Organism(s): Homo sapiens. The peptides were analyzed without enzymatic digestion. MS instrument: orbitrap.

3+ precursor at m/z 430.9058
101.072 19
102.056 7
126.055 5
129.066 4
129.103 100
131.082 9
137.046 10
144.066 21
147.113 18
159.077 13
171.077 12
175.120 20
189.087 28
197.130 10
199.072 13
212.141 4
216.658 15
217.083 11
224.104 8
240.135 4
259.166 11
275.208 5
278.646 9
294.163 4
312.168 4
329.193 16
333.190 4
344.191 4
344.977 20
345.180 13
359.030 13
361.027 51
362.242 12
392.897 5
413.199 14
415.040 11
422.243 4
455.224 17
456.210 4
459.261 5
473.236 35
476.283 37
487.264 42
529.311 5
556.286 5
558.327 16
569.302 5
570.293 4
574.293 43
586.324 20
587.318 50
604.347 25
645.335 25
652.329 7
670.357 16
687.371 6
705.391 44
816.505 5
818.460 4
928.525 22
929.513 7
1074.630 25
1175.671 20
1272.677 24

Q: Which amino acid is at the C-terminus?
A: Lysine (K).

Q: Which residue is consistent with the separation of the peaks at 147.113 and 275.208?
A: That is a gap of 128.095, so it matches lysine (K) (residue mass 128.095).

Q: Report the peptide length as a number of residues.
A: 11 residues.

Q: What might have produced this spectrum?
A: DTKQITQNSKK (confident, 99%)

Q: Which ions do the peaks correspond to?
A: 101.072 -> imm. Q, 129.103 -> y1-H2O, 147.113 -> y1, 189.087 -> a2, 199.072 -> b2-H2O, 217.083 -> b2, 275.208 -> y2, 294.163 -> y5-NH3++, 344.191 -> b6++, 345.180 -> b3, 362.242 -> y3, 455.224 -> b4-H2O, 456.210 -> b4-NH3, 459.261 -> y4-NH3, 473.236 -> b4, 476.283 -> y4, 529.311 -> y9-NH3++, 558.327 -> a5, 569.302 -> b5-NH3, 586.324 -> b5, 587.318 -> y5-NH3, 604.347 -> y5, 687.371 -> b6, 705.391 -> y6, 928.525 -> y8-H2O, 929.513 -> y8-NH3, 1074.630 -> y9, 1175.671 -> y10